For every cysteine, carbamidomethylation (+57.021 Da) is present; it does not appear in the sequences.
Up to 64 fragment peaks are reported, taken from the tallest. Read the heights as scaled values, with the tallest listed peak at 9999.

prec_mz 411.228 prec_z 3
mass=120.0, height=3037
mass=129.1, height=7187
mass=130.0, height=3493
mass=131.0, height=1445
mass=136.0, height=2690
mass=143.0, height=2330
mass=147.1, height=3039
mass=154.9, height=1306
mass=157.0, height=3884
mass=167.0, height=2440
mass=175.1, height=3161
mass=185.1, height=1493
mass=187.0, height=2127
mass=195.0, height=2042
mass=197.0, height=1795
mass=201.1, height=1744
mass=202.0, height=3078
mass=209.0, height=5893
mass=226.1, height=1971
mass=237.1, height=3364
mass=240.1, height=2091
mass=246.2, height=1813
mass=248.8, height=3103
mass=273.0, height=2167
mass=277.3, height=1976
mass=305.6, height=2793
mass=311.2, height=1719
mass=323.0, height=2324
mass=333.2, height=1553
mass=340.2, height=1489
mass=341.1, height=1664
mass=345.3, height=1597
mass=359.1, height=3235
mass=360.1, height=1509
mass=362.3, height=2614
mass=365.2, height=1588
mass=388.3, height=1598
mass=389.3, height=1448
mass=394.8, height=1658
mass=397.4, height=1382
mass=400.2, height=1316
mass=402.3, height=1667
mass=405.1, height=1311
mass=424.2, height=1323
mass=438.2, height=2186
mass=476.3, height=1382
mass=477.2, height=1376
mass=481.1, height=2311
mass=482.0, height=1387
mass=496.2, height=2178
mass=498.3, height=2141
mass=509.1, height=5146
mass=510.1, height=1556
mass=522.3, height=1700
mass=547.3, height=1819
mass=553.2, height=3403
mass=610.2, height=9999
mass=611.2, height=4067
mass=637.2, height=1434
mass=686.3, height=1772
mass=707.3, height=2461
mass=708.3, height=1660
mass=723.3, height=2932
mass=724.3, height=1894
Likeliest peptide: HVSGGALGGHAIR
Confidence in the match: 0.99
Mods: none | Matched intensity: 39% | Bonds covered: 8 of 12 | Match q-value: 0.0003 | Protein: Peptidase C1A papain C-terminal domain-containing protein (A0A913WWU2) | Position in protein: 270-282 | Organism: Exaiptasia diaphana | Residues the ladder does not order: H1-V2, S3-G5, A11-I12
What each peak is: y1-H2O (157.0); y1 (175.1); a2 (209.0); b2 (237.1); y6^2+ (305.6); b8^2+ (340.2); y3 (359.1); y7^2+ (362.3); b5 (438.2); y4 (496.2); y11^2+ (498.3); b6 (509.1); b6 M+1 (510.1); y5 (553.2); y6 (610.2); y6 M+1 (611.2); y7 (723.3)

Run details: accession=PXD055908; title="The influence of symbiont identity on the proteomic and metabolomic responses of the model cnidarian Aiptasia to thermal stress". Species: Exaiptasia diaphana. Recorded for this sample: material: host tissue fraction (symbionts removed). enzyme=trypsin. Spectra from Orbitrap Fusion Lumos, fragmentation method HCD. Expect fragment mass errors of up to 0.5 m/z.